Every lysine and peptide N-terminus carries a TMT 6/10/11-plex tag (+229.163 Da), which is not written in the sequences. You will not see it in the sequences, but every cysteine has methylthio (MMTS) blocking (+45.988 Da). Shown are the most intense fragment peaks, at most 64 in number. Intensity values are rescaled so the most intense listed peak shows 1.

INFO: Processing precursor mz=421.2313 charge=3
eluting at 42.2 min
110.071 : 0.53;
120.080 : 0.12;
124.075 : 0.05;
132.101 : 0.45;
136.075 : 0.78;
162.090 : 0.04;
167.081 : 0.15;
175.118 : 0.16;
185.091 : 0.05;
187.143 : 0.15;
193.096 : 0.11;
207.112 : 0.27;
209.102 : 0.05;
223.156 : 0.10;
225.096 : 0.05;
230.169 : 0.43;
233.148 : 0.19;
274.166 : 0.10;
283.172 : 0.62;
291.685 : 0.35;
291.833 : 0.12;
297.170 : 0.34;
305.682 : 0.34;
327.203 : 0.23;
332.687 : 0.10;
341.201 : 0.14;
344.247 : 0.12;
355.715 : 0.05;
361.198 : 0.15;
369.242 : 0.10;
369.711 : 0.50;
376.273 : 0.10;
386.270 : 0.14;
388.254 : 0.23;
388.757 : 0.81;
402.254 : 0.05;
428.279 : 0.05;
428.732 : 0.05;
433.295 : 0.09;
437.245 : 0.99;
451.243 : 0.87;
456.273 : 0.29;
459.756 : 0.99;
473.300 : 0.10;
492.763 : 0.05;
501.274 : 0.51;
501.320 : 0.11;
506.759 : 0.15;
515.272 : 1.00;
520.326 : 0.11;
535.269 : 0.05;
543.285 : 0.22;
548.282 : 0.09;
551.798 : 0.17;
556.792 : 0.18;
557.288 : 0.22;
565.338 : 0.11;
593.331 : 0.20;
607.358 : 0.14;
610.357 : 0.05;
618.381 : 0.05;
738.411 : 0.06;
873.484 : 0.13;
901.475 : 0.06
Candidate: RSHAGYQTI (almost certain)
Monoisotopic mass: 1260.6778 Da | Precursor error: -4.5 ppm | Matched intensity: 47% | Stretches of unproven order: none
Fragment annotation:
110.071 : 0.53 (imm H);
120.080 : 0.12 (n/a);
124.075 : 0.05 (n/a);
132.101 : 0.45 (y1);
136.075 : 0.78 (imm Y);
162.090 : 0.04 (n/a);
167.081 : 0.15 (n/a);
175.118 : 0.16 (n/a);
185.091 : 0.05 (n/a);
187.143 : 0.15 (n/a);
193.096 : 0.11 (n/a);
207.112 : 0.27 (n/a);
209.102 : 0.05 (internal-HA);
223.156 : 0.10 (n/a);
225.096 : 0.05 (internal-SH);
230.169 : 0.43 (cleaved tag);
233.148 : 0.19 (y2);
274.166 : 0.10 (n/a);
283.172 : 0.62 (n/a);
291.685 : 0.35 (n/a);
291.833 : 0.12 (n/a);
297.170 : 0.34 (b3-NH3 2+);
305.682 : 0.34 (b3 2+);
327.203 : 0.23 (n/a);
332.687 : 0.10 (b4-NH3 2+);
341.201 : 0.14 (b4 2+);
344.247 : 0.12 (n/a);
355.715 : 0.05 (n/a);
361.198 : 0.15 (b5-NH3 2+);
369.242 : 0.10 (n/a);
369.711 : 0.50 (b5 2+);
376.273 : 0.10 (n/a);
386.270 : 0.14 (b1);
388.254 : 0.23 (n/a);
388.757 : 0.81 (n/a);
402.254 : 0.05 (n/a);
428.279 : 0.05 (n/a);
428.732 : 0.05 (n/a);
433.295 : 0.09 (n/a);
437.245 : 0.99 (n/a);
451.243 : 0.87 (b6 2+);
456.273 : 0.29 (b2-NH3);
459.756 : 0.99 (n/a);
473.300 : 0.10 (b2);
492.763 : 0.05 (n/a);
501.274 : 0.51 (n/a);
501.320 : 0.11 (n/a);
506.759 : 0.15 (b7-NH3 2+);
515.272 : 1.00 (b7 2+);
520.326 : 0.11 (n/a);
535.269 : 0.05 (n/a);
543.285 : 0.22 (n/a);
548.282 : 0.09 (n/a);
551.798 : 0.17 (n/a);
556.792 : 0.18 (b8-H2O 2+);
557.288 : 0.22 (n/a);
565.338 : 0.11 (n/a);
593.331 : 0.20 (b3-NH3);
607.358 : 0.14 (n/a);
610.357 : 0.05 (b3);
618.381 : 0.05 (n/a);
738.411 : 0.06 (b5);
873.484 : 0.13 (a6);
901.475 : 0.06 (b6)

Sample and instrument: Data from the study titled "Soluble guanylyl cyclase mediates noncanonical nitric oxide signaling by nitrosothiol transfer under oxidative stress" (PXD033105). Species listed for the study: Mus musculus and Rattus norvegicus. Digest: trypsin. Instrument | Q Exactive HF.